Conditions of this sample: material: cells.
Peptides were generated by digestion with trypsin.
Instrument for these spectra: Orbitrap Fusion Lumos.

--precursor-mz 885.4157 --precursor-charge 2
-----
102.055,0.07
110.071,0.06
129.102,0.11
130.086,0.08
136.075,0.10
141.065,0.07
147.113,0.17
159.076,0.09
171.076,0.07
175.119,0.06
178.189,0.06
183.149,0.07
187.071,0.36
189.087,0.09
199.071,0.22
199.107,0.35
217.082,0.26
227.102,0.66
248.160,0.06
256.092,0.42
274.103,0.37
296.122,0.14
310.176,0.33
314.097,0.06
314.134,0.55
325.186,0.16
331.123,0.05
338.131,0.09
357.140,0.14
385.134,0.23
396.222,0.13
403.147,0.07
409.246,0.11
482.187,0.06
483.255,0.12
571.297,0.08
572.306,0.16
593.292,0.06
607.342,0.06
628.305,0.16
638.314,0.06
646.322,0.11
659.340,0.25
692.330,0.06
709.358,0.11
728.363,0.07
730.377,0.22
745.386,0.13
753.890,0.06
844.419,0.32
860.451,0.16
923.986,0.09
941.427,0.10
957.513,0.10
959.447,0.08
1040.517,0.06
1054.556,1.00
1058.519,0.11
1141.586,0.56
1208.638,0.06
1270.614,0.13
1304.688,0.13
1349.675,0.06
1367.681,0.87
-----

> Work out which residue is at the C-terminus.
Lysine (K).

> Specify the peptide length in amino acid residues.
Residues: 16.

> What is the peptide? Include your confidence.
ADSEPESPLNASYVYK
Match confidence: firm, 99%
Competing matches: nothing close

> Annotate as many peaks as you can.
y1+ 147.113
y2+ 310.176
y3+ 409.246
y4+ 572.306
y5+ 659.340
y6+ 730.377
y7+ 844.419
y9+ 1054.556
y10+ 1141.586
y10++ 571.297
y12+ 1367.681
b2+ 187.071
b3+ 274.103
b4+ 403.147
y1-H2O+ 129.102
y1-NH3+ 130.086
y12-H2O+ 1349.675
b3-H2O+ 256.092
b4-H2O+ 385.134
b5-H2O+ 482.187
a2+ 159.076
int. SE-CO 189.087
int. SE-H2O 199.071
int. EP-CO 199.107
int. SE 217.082
int. EP 227.102
int. SEP-H2O 296.122
int. SEP 314.134
int. PLN 325.186
int. PLNA 396.222
int. PLNAS 483.255
int. PESPLN 638.314
int. PLNASY 646.322
imm(E) 102.055
imm(Y) 136.075

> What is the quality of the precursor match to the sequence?
Error +0.7 ppm vs. calculated m/z 885.4151.

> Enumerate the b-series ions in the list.
b2, b3 and b4.

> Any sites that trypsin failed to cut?
None were missed.

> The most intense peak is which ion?
The annotation at m/z 1054.556 is y9+, which stands for the last 9 residues (PLNASYVYK), charge 1+.